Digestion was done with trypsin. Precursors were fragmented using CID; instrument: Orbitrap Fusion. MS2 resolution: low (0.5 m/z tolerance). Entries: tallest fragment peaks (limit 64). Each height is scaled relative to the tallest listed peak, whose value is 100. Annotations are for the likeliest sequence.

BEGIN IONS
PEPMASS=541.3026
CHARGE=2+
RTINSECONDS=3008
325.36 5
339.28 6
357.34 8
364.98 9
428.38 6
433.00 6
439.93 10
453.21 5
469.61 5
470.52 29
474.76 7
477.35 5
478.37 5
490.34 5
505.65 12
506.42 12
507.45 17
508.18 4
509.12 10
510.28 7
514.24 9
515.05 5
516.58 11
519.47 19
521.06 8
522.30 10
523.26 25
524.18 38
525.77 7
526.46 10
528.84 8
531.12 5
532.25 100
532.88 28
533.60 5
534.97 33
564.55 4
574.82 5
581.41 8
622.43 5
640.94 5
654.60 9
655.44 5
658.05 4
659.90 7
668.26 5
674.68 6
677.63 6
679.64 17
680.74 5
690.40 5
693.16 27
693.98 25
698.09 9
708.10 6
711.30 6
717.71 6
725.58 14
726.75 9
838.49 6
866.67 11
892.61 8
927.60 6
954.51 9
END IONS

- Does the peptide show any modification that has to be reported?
  Yes (a heavy SILAC label on K10).

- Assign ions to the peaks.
  526.46 = y4 | 654.60 = y5 | 725.58 = y6 | 838.49 = y7 | 470.52 = y8^2+ | 357.34 = b4 | 428.38 = b5 | 927.60 = b9 | 339.28 = b4-H2O | 532.25 = prec-H2O^2+ | 655.44 = y5 isotope | 726.75 = y6 isotope

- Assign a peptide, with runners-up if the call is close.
  AATLAQELEK(+8), secure, 99%

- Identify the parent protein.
  Structural maintenance of chromosomes protein 1A (Smc1a, Q9CU62), residues 386 to 395.

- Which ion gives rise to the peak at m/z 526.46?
  m/z 526.46 is y4: the last 4 residues (ELEK), charge 1+.

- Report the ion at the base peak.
  The ion at m/z 532.25 is prec-H2O^2+, corresponding to the whole peptide after loss of water.